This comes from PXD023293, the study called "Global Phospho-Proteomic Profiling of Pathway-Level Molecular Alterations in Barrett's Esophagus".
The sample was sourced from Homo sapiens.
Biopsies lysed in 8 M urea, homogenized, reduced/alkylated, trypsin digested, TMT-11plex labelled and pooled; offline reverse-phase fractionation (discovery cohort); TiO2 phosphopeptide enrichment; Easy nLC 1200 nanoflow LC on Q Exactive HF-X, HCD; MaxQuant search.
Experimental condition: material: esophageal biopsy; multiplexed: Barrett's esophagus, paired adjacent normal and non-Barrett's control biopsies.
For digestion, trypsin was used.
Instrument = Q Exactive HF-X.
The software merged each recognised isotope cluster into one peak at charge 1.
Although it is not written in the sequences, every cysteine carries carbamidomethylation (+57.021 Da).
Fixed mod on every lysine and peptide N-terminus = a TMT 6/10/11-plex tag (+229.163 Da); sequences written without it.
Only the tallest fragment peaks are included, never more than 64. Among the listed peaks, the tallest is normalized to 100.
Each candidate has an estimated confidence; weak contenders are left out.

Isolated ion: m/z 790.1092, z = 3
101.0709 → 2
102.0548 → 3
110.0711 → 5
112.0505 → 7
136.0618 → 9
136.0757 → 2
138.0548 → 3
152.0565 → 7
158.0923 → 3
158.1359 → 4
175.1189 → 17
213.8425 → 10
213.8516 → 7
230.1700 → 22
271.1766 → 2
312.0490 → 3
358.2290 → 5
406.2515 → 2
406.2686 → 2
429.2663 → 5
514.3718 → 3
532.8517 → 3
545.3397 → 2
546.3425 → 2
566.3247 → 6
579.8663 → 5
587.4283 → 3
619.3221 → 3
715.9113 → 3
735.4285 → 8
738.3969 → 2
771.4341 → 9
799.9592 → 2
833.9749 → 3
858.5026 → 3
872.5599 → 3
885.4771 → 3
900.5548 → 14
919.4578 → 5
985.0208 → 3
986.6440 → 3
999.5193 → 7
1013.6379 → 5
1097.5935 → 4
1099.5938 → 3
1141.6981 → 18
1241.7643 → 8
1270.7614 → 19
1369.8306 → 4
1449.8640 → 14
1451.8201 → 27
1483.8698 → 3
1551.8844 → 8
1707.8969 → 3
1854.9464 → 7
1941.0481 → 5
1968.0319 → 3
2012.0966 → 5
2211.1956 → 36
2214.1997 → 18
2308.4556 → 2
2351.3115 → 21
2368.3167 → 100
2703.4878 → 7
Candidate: QAHHTDKFSSQELILR
Estimated confidence: 99%
Runners-up: nothing close
Mods: only the fixed ones
Molecular formula: C99[13C]8H172N28[15N]2O30
Calculated mass: 2367.3065 Da
Bond coverage: 8 of 15
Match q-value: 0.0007
Protein: Protein-glutamine gamma-glutamyltransferase E (TGM3, Q08188)
Taxon: Homo sapiens
Neutral mass: 2367.306 Da
Stretches of unproven order: H4-D6, K7-S9, S10-E12
Annotated peaks:
101.0709 → 2 [immonium Q]
102.0548 → 3 [immonium E]
110.0711 → 5 [immonium H]
112.0505 → 7 [none]
136.0618 → 9 [none]
136.0757 → 2 [none]
138.0548 → 3 [none]
152.0565 → 7 [none]
158.0923 → 3 [y1-NH3]
158.1359 → 4 [none]
175.1189 → 17 [y1]
213.8425 → 10 [none]
213.8516 → 7 [none]
230.1700 → 22 [intact tag]
271.1766 → 2 [y2-NH3]
312.0490 → 3 [none]
358.2290 → 5 [b1]
406.2515 → 2 [none]
406.2686 → 2 [none]
429.2663 → 5 [b2]
514.3718 → 3 [y4]
532.8517 → 3 [none]
545.3397 → 2 [none]
546.3425 → 2 [none]
566.3247 → 6 [b3]
579.8663 → 5 [none]
587.4283 → 3 [none]
619.3221 → 3 [none]
715.9113 → 3 [none]
735.4285 → 8 [none]
738.3969 → 2 [none]
771.4341 → 9 [none]
799.9592 → 2 [none]
833.9749 → 3 [none]
858.5026 → 3 [y7]
872.5599 → 3 [none]
885.4771 → 3 [none]
900.5548 → 14 [none]
919.4578 → 5 [b6]
985.0208 → 3 [none]
986.6440 → 3 [none]
999.5193 → 7 [none]
1013.6379 → 5 [none]
1097.5935 → 4 [none]
1099.5938 → 3 [none]
1141.6981 → 18 [none]
1241.7643 → 8 [none]
1270.7614 → 19 [none]
1369.8306 → 4 [none]
1449.8640 → 14 [y10]
1451.8201 → 27 [none]
1483.8698 → 3 [none]
1551.8844 → 8 [none]
1707.8969 → 3 [b11-H2O]
1854.9464 → 7 [b12]
1941.0481 → 5 [none]
1968.0319 → 3 [b13]
2012.0966 → 5 [none]
2211.1956 → 36 [none]
2214.1997 → 18 [none]
2308.4556 → 2 [none]
2351.3115 → 21 [none]
2368.3167 → 100 [precursor]
2703.4878 → 7 [none]